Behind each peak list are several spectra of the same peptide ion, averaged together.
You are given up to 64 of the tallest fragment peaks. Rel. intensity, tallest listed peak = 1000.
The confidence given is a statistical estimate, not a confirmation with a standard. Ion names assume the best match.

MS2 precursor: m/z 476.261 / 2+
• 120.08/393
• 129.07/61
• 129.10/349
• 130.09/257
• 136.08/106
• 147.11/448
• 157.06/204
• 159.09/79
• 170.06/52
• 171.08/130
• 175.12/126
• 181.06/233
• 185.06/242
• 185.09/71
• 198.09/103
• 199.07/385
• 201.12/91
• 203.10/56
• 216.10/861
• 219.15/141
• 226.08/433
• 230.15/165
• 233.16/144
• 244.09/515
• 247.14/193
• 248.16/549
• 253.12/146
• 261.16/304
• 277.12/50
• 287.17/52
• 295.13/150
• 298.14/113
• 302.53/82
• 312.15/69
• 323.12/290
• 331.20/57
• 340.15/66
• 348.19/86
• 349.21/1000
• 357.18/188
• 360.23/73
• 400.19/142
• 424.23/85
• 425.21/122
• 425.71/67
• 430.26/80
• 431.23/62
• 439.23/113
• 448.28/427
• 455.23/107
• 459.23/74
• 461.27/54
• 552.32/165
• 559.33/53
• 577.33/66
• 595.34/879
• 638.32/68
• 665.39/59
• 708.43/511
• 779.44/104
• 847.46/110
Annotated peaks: 147.11 [y1 +K]; 248.16 [y2 +T]; 349.21 [y3 +T]; 448.28 [y4 +V]; 595.34 [y5 +F]; 708.43 [y6 +L]; 244.09 [b2 +NE]; 357.18 [b3 +L]; 129.10 [y1-H2O]; 130.09 [y1-NH3]; 230.15 [y2-H2O]; 331.20 [y3-H2O]; 430.26 [y4-H2O]; 577.33 [y5-H2O]; 226.08 [b2-H2O]; 340.15 [b3-NH3]; 216.10 [a2]; 185.09 [int. TT-H2O]; 201.12 [int. VT]; 203.10 [int. TT]; 219.15 [int. FV-CO]; 233.16 [int. LF-CO]; 247.14 [int. FV]; 261.16 [int. LF]; 348.19 [int. FVT]; 360.23 [int. LFV]; 461.27 [int. LFVT]; 120.08 [immonium F]
Sequences that fit:
1) NELFVTTK - 0.99
Mods: none
Elemental formula: C43H70N10O14
Monoisotopic mass: 950.5073 Da
Matched intensity: 68%
Bond coverage: 6 of 7

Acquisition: Sampled organism(s): Escherichia coli. Precursor fragmentation: HCD.